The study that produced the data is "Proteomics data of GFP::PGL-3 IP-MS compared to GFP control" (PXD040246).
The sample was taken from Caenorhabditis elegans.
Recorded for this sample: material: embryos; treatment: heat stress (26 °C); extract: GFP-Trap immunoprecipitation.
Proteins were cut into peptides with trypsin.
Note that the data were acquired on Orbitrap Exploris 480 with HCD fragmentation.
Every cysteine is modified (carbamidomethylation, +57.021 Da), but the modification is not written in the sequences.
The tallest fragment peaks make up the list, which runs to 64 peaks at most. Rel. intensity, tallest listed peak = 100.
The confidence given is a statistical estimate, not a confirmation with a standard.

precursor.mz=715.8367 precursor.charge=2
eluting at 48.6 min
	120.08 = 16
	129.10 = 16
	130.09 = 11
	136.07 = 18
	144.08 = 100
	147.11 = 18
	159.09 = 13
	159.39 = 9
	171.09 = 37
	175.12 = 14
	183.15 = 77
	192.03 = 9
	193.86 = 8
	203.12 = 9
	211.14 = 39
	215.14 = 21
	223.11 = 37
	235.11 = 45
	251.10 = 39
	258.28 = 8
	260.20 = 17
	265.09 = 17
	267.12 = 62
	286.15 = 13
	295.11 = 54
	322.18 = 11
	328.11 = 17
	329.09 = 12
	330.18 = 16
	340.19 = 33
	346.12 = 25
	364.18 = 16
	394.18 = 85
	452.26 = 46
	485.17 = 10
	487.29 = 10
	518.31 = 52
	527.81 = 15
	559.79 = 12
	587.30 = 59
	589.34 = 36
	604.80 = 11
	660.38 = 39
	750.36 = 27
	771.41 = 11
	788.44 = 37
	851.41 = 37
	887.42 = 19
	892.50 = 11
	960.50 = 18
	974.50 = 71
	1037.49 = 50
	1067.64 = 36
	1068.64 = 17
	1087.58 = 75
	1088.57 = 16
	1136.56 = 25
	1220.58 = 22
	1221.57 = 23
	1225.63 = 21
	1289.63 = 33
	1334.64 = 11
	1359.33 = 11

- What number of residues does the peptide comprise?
  Length: 11 residues.

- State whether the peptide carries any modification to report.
  Yes. Reportable: oxidation on M1.

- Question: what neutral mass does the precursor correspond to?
  1429.659 Da, found by subtracting 1.00728 from the m/z and multiplying the difference by 2.

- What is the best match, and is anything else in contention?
  M[+15.9949]FVWTYPDDIK
How sure: very high
Alternatives: none

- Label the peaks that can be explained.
  120.08 imm F, 129.10 y1-H2O, 130.09 y1-NH3, 136.07 imm Y, 147.11 y1, 159.09 imm W, 260.20 y2, 267.12 a2, 295.11 b2, 328.11 internal-PDD, 330.18 b3-CH4SO, 394.18 b3, 587.30 y5, 750.36 y6, 851.41 y7, 1037.49 y8, 1136.56 y9